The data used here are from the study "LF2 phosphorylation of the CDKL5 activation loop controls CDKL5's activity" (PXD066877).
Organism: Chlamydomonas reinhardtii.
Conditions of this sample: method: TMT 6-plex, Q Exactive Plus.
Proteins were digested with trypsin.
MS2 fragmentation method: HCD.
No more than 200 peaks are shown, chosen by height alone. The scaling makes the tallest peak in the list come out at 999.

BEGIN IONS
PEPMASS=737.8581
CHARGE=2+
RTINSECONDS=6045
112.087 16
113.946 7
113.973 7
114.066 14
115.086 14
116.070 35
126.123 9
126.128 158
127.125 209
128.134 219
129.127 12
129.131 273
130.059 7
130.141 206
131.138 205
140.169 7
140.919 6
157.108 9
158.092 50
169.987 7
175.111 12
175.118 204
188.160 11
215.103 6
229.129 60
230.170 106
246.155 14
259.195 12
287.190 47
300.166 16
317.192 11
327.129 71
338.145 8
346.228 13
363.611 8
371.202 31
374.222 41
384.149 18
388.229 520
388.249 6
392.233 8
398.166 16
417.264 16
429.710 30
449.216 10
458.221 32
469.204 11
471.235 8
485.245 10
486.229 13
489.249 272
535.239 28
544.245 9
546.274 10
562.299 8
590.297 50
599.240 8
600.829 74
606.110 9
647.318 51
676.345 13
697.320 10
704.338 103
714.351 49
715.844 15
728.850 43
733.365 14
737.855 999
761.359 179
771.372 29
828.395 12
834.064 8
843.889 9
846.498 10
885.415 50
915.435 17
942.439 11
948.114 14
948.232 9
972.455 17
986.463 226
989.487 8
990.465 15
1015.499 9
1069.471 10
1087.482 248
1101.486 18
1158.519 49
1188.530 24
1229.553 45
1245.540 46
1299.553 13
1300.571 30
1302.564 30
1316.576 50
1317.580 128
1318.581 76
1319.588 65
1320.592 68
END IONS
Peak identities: 175.118: y1, 246.155: y2, 317.192: y3, 388.229: y4, 714.351: y8, 771.372: y9, 828.395: y10, 885.415: y11, 986.463: y12, 1101.486: y13, 1188.530: y14, 287.190: b1, 374.222: b2, 489.249: b3, 590.297: b4, 647.318: b5, 704.338: b6, 761.359: b7, 915.435: b9, 972.455: b10, 1087.482: b11, 1158.519: b12, 1229.553: b13, 157.108: y1-H2O, 158.092: y1-NH3, 229.129: y2-NH3, 300.166: y3-NH3, 371.202: y4-NH3, 485.245: y5-H2O, 486.229: y5-NH3, 697.320: y8-NH3, 471.235: b3-H2O, 1069.471: b11-H2O, 259.195: a1, 346.228: a2, 562.299: a4, 676.345: a6, 733.365: a7, 728.850: precursor-H2O++, 737.855: precursor++, 327.129: internal PGGD, 398.166: internal PGGDA, 469.204: internal PGGDAA, 112.087: imm. R-NH3, 230.170: whole tag, 126.123: reporter ion, 126.128: reporter ion, 127.125: reporter ion, 128.134: reporter ion, 129.127: reporter ion, 129.131: reporter ion, 130.141: reporter ion, 131.138: reporter ion
Assignment: [+229.1629]-GSDTGGGPGGDAAAR
ID confidence: 99%
Other candidates: n/a
Mods: a TMT 6/10/11-plex tag on the N-terminus
Chemical formula: C55[13C]4H96N19[15N]O24
Matched intensity: 83%
Bonds covered: 13 of 14
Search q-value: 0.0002
Order taken from the database: P8-G9